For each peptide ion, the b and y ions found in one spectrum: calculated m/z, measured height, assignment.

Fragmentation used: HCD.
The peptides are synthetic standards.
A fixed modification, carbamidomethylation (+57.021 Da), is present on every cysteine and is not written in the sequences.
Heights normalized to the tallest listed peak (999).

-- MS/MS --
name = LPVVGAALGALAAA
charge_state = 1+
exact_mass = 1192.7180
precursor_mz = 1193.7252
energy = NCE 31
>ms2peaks
211.144[70] [b2]
310.213[170] [b3]
409.281[160] [b4]
466.302[150] [b5]
537.340[250] [b6]
586.356[70] [y7]
608.377[999] [b7]
721.461[310] [b8]
778.482[190] [b9]
849.519[679] [b10]
962.603[210] [b11]
1033.641[120] [b12]

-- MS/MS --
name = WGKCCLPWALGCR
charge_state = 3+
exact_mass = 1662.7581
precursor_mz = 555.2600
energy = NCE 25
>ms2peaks
175.119[20] [y1]
253.131[80] [y4^2+]
288.650[20] [y5^2+]
346.636[30] [b5^2+]
392.171[519] [y3]
403.178[230] [b6^2+]
430.216[979] [y7^2+]
451.704[140] [b7^2+]
505.255[639] [y4]
532.234[30] [b4]
544.744[210] [b8^2+]
566.773[120] [y9^2+]
576.292[999] [y5]
580.262[250] [b9^2+]
636.804[70] [b10^2+]
692.264[60] [b5]
739.347[140] [y12^2+]
762.372[370] [y6]
805.348[490] [b6]
859.424[989] [y7]

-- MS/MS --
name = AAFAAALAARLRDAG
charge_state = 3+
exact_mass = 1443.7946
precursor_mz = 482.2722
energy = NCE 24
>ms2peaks
143.081[140] [b2]
290.150[110] [b3]
361.187[40] [b4]
415.236[20] [y8^2+]
432.224[10] [b5]
471.778[50] [y9^2+]
507.296[170] [y10^2+]
542.815[709] [y11^2+]
578.333[809] [y12^2+]
651.867[999] [y13^2+]
687.382[110] [b8]

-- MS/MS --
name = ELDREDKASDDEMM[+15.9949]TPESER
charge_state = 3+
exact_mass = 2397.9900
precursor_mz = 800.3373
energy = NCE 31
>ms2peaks
175.119[157] [y1]
243.134[39] [b2]
309.148[137] [y5^2+]
391.194[137] [y3]
479.235[157] [b8^2+]
514.262[59] [b4]
520.236[39] [y4]
522.751[59] [b9^2+]
580.265[235] [b10^2+]
617.289[999] [y5]
637.778[255] [b11^2+]
702.300[118] [b12^2+]
718.337[548] [y6]
758.332[294] [b6]
767.820[98] [b13^2+]
865.372[313] [y7]
886.427[157] [b7]
891.861[59] [b15^2+]
957.464[59] [b8]
996.412[215] [y8]
1044.496[39] [b9]
1078.939[20] [y18^2+]
1125.455[98] [y9]
1159.523[78] [b10]
1240.482[78] [y10]
1274.550[78] [b11]
1403.592[59] [b12]
1442.541[20] [y12]
1534.633[39] [b13]

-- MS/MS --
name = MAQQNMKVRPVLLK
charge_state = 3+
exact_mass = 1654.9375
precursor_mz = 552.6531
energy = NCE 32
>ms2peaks
147.113[809] [y1]
203.085[300] [b2]
260.197[260] [y2]
331.143[180] [b3]
373.281[50] [y3]
476.837[70] [y8^2+]
542.357[80] [y9^2+]
569.402[60] [y5]
573.245[70] [b5]
599.379[300] [y10^2+]
642.339[150] [b11^2+]
663.408[579] [y11^2+]
698.881[210] [b12^2+]
725.503[120] [y6]
727.437[709] [y12^2+]
755.423[110] [b13^2+]
762.956[999] [y13^2+]
824.572[150] [y7]
952.667[110] [y8]
1083.707[60] [y9]
1197.750[70] [y10]

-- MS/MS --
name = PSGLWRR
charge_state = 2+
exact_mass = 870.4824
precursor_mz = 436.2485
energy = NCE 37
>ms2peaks
175.119[999] [y1]
185.092[100] [b2]
242.114[120] [b3]
315.695[20] [y4^2+]
331.220[20] [y2]
344.206[50] [y5^2+]
355.198[60] [b4]
387.722[130] [y6^2+]
517.299[50] [y3]
687.405[60] [y5]
697.378[100] [b6]
774.437[190] [y6]

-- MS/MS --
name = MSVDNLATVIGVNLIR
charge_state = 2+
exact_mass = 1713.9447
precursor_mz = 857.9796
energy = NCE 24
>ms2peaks
175.119[90] [y1]
219.080[40] [b2]
288.203[60] [y2]
318.148[20] [b3]
401.287[50] [y3]
433.175[80] [b4]
515.330[270] [y4]
547.218[80] [b5]
614.398[100] [y5]
660.302[210] [b6]
671.420[789] [y6]
731.339[100] [b7]
784.504[749] [y7]
832.387[40] [b8]
883.572[360] [y8]
931.455[80] [b9]
984.620[729] [y9]
1044.539[70] [b10]
1055.657[999] [y10]
1168.741[170] [y11]
1200.629[30] [b12]
1282.784[110] [y12]
1397.811[110] [y13]
1427.756[30] [b14]

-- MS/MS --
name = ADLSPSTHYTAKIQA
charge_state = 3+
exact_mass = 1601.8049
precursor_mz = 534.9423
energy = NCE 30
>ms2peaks
187.071[230] [b2]
218.114[150] [y2]
300.155[140] [b3]
331.198[40] [y3]
387.187[90] [b4]
459.293[20] [y4]
466.253[30] [y8^2+]
516.777[70] [y9^2+]
530.330[50] [y5]
560.293[90] [y10^2+]
608.820[999] [y11^2+]
631.377[70] [y6]
652.336[619] [y12^2+]
708.878[260] [y13^2+]
757.386[20] [b14^2+]
766.391[70] [y14^2+]
794.441[70] [y7]
931.500[40] [y8]
1032.547[20] [y9]
1119.579[20] [y10]

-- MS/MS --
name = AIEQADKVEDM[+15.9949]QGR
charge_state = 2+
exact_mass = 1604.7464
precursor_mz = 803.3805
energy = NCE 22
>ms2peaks
175.119[40] [y1]
185.128[90] [b2]
232.140[40] [y2]
314.171[40] [b3]
360.199[60] [y3]
442.230[110] [b4]
489.737[60] [y8^2+]
507.234[999] [y4]
513.267[170] [b5]
622.261[200] [y5]
628.294[290] [b6]
646.799[529] [y11^2+]
711.320[639] [y12^2+]
751.304[320] [y6]
756.389[100] [b7]
767.862[60] [y13^2+]
850.372[320] [y7]
855.457[280] [b8]
978.467[350] [y8]
984.500[160] [b9]
1093.494[220] [y9]
1099.527[779] [b10]
1246.562[50] [b11]

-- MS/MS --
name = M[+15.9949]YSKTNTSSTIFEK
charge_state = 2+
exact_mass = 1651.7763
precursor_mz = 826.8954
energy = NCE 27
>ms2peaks
147.113[290] [y1]
276.155[350] [y2]
311.106[659] [b2]
398.138[320] [b3]
423.224[859] [y3]
526.233[190] [b4]
637.356[140] [y5]
671.846[360] [y12^2+]
689.321[150] [b12^2+]
753.378[200] [y13^2+]
811.420[260] [y7]
912.467[240] [y8]
1026.510[460] [y9]
1117.483[160] [b10]
1127.558[999] [y10]
1230.567[210] [b11]
1255.653[360] [y11]
1342.685[400] [y12]
1377.635[250] [b12]

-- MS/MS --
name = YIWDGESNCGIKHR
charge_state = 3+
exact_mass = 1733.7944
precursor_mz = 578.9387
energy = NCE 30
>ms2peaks
175.119[150] [y1]
277.155[170] [b2]
312.178[140] [y2]
440.273[110] [y3]
442.730[30] [y7^2+]
486.246[150] [y8^2+]
550.767[40] [y9^2+]
579.278[949] [y10^2+]
610.378[70] [y5]
636.791[450] [y11^2+]
712.319[40] [b12^2+]
729.831[999] [y12^2+]
770.409[50] [y6]
786.373[60] [y13^2+]
884.452[50] [y7]
971.484[90] [y8]
1157.548[50] [y10]
1272.575[10] [y11]

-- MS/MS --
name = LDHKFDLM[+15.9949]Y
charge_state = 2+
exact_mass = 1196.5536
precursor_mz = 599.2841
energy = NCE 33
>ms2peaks
182.081[999] [y1]
229.118[120] [b2]
329.117[270] [y2]
366.177[270] [b3]
378.687[40] [b6^2+]
435.229[170] [b7^2+]
442.201[40] [y3]
485.229[140] [y7^2+]
494.272[200] [b4]
508.747[110] [b8^2+]
542.742[60] [y8^2+]
641.341[190] [b5]
756.367[280] [b6]
832.391[80] [y6]
869.452[190] [b7]
969.450[60] [y7]
1084.477[20] [y8]

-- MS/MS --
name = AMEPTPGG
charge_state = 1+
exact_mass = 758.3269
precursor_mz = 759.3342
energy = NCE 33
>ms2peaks
203.085[170] [b2]
230.114[999] [y3]
331.161[70] [y4]
332.127[130] [b3]
428.214[160] [y5]
429.180[20] [b4]
530.228[50] [b5]
557.257[20] [y6]

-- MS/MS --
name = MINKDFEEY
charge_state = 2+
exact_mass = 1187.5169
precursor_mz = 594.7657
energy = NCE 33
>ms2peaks
182.081[999] [y1]
245.132[200] [b2]
311.124[30] [y2]
359.175[100] [b3]
602.297[150] [b5]
749.365[110] [b6]
830.357[90] [y6]
878.408[140] [b7]
944.400[310] [y7]
1007.450[70] [b8]
1057.484[100] [y8]